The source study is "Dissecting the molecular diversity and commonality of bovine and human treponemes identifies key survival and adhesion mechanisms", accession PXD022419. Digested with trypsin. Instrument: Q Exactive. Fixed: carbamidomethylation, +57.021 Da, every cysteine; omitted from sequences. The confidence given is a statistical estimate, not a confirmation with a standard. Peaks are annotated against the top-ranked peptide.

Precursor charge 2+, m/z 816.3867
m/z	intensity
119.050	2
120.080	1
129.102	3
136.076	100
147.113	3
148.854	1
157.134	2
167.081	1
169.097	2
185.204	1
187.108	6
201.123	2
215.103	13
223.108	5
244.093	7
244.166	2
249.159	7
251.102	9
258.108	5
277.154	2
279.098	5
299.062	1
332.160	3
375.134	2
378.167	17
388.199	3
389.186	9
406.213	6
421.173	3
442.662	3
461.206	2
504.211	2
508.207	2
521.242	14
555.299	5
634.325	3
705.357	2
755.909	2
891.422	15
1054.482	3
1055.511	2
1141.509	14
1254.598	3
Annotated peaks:
y1: 147.113
y3: 406.213
y4: 521.242
y5: 634.325
y6: 705.357
y8: 891.422
y9: 1054.482
y10: 1141.509
y11: 1254.598
b2: 215.103
b3: 378.167
y1-H2O: 129.102
y3-H2O: 388.199
y3-NH3: 389.186
y4-NH3: 504.211
a2: 187.108
LS internal: 201.123
SY-CO internal: 223.108
DQ internal: 244.093
YL-CO internal: 249.159
SY internal: 251.102
GEA internal: 258.108
YL internal: 277.154
DY internal: 279.098
DQM internal: 375.134
YGEA internal: 421.173
Y immonium: 136.076
Best match: VDYLSYGEAIDQMK [0.99]
Modifications: none | Intensity explained: 89% | Protein: TAXI family TRAP transporter solute receptor (HMPREF9195_02351, A0AA87TDX4) | Residues: 182-195 | Neutral mass: 1630.759 Da | Order not fixed by the main ion series: V1-D2, G7-E8, Q12-M13